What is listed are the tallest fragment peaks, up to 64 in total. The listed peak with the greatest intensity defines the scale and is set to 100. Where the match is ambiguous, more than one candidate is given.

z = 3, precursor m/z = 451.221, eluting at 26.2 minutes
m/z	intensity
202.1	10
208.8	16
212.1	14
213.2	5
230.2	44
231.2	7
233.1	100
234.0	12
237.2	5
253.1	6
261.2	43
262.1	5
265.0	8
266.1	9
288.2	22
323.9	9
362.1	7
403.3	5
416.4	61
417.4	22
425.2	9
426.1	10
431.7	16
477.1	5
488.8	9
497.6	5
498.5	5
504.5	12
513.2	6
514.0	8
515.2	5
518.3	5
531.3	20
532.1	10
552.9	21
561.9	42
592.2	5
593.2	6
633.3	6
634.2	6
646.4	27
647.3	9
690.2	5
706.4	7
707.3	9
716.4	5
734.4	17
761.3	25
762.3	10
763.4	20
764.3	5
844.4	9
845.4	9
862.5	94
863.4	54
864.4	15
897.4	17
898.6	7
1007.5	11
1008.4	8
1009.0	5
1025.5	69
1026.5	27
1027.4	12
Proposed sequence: TQPYTDDDIRK 0.99
Calculated mass: 1350.6416 Da | Cleavages seen: 7 of 10 | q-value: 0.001 | Observed mass: 1350.641 Da | Termini: one end was not made by the enzyme | Residues whose order the peaks leave open: T1-Q2, I9-K11
Peak labels:
862.5  y(7)
1025.5  y(8)
416.4  y(3)
863.4  y(7) M+1
230.2  b(2)
561.9  y(9)(2+)
646.4  y(5)
1026.5  y(8) M+1
761.3  y(6)
417.4  y(3) M+1
552.9  y(9)-18(2+)
531.3  y(4)
208.8  y(3)(2+)
431.7  y(7)(2+)
212.1  b(2)-18
504.5  y(8)-18(2+)
202.1  a(2)
762.3  y(6) M+1
647.3  y(5) M+1
323.9  y(5)(2+)
706.4  b(6)

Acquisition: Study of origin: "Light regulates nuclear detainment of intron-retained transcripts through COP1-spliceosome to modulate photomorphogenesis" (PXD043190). Sample source (organism): Arabidopsis thaliana. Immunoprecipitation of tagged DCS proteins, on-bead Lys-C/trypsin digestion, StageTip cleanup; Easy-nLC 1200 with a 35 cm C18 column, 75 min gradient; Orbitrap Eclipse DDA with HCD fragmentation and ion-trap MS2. Conditions of this sample: genotype: DCS5 overexpression (YFP tag); treatment: immunoprecipitation bait DCS5 (YFP tag). Proteins were proteolysed with trypsin. Method used for fragmentation: HCD. Fragments were measured at unit resolution, so match them within 0.5 m/z.